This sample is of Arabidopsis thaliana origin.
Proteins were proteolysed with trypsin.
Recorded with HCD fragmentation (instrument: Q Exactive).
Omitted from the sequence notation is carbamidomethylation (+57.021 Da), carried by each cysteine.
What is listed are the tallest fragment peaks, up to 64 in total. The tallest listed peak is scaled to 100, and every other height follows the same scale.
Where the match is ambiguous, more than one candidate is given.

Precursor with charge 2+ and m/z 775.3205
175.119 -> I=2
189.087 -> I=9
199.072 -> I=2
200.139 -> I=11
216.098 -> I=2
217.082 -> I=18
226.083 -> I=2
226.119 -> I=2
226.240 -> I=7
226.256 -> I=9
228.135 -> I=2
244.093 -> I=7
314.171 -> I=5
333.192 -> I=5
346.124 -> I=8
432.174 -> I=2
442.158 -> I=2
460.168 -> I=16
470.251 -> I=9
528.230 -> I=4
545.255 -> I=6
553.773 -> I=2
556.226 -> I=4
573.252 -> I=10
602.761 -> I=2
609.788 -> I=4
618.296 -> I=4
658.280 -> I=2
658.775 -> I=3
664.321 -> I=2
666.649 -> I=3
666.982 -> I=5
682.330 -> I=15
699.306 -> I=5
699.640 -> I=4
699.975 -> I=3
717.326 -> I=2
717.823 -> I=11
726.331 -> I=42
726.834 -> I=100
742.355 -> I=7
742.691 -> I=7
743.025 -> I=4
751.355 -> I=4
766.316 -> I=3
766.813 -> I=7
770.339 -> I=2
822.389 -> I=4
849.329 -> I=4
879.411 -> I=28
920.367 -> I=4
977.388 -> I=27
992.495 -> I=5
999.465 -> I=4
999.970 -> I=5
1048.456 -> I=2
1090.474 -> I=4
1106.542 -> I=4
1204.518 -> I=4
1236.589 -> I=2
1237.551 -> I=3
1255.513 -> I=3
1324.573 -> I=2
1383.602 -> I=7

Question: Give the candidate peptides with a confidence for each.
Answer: SEENIGAS[+79.9663]PDHWK
Estimated confidence: 0.99
Competing matches: none found

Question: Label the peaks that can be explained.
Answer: 189.087 (a2), 199.072 (b2-H2O), 200.139 (internal NI-CO), 216.098 (internal EN-CO), 217.082 (b2), 226.083 (internal EN-H2O), 228.135 (internal NI), 244.093 (internal EN), 333.192 (y2), 346.124 (b3), 432.174 (a4), 442.158 (b4-H2O), 460.168 (b4), 470.251 (y3), 545.255 (a5), 553.773 (y10-H3PO4++), 556.226 (b5-NH3), 573.252 (b5), 602.761 (y10++), 618.296 (y11-H3PO4++), 658.280 (y11-H2O++), 658.775 (y11-NH3++), 664.321 (y5-H2O), 682.330 (y5), 726.331 (precursor-H3PO4++), 751.355 (y6-H3PO4), 766.316 (precursor-H2O++), 766.813 (precursor-NH3++), 770.339 (b8-H3PO4), 822.389 (y7-H3PO4), 849.329 (y6), 879.411 (y8-H3PO4), 920.367 (y7), 977.388 (y8), 992.495 (y9-H3PO4), 1090.474 (y9), 1106.542 (y10-H3PO4), 1204.518 (y10)